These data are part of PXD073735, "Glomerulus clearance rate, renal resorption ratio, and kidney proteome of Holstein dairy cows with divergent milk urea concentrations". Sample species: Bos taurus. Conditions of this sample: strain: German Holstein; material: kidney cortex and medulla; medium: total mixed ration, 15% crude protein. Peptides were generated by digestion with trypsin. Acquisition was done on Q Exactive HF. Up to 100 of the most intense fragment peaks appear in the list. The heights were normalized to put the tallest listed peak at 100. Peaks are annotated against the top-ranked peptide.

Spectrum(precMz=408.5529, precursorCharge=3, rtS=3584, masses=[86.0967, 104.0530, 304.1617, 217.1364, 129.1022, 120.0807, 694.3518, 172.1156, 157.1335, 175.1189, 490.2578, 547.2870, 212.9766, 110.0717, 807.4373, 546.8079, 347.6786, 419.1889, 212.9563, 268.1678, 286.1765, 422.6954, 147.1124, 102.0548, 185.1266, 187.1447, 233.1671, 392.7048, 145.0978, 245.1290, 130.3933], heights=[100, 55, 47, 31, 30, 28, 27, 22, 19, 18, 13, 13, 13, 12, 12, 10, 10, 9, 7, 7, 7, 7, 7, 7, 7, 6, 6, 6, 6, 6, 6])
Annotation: 86.10 immonium L/I; 102.05 immonium E; 104.05 immonium M; 120.08 immonium F; 157.13 int. LA-CO; 175.12 y(1); 185.13 int. LA; 217.14 a(2); 245.13 b(2); 268.17 int. LAT-H2O; 286.18 int. LAT; 304.16 y(2); 347.68 y(5)²⁺; 419.19 y(3); 490.26 y(8)²⁺; 546.81 y(9)²⁺; 547.29 y(4); 694.35 y(5); 807.44 y(6)
First choice: MLATLFKDER
Certainty: secure
Runners-up: -
Chemical formula: C54H90N14O16S | Share of listed intensity explained: 77% | Cleavages seen: 8 of 9 | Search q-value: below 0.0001 | Protein: COP9 signalosome complex subunit 4 (COPS4, Q3SZA0) | Residues: 245-254 | Species: Bos taurus | Measured neutral mass: 1222.637 Da | Residues the ladder does not order: A3-T4